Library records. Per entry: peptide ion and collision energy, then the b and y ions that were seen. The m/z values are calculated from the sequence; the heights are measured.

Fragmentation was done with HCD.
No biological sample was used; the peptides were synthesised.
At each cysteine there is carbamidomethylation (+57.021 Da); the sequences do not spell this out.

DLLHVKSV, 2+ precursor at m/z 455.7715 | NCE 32
118.086 38 y(1)
205.118 63 y(2)
229.118 100 b(2)
285.174 64 y(5)^2
333.213 73 y(3)
341.716 50 y(6)^2
353.716 3 b(6)^2
397.232 11 b(7)^2
398.258 11 y(7)^2
432.282 41 y(4)
479.261 78 b(4)
569.341 95 y(5)
578.330 52 b(5)
682.425 41 y(6)
706.425 21 b(6)
793.457 7 b(7)

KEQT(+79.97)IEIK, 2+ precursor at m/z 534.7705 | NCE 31
147.113 90 y(1)
258.145 11 b(2)
260.197 100 y(2)
386.203 14 b(3)
389.239 22 y(3)
502.324 22 y(4)
567.217 3 b(4)
680.302 5 b(5)
809.344 34 b(6)
811.396 5 y(6)
922.428 25 b(7)
940.439 9 y(7)

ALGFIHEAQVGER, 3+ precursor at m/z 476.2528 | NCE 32
175.119 10 y(1)
185.128 23 b(2)
242.150 3 b(3)
304.162 1 y(2)
361.183 16 y(3)
460.251 15 y(4)
463.228 100 y(8)^2
519.770 19 y(9)^2
588.310 11 y(5)
593.304 6 y(10)^2
621.815 67 y(11)^2
659.347 49 y(6)
678.357 8 y(12)^2
788.390 65 y(7)
925.449 45 y(8)
1038.533 4 y(9)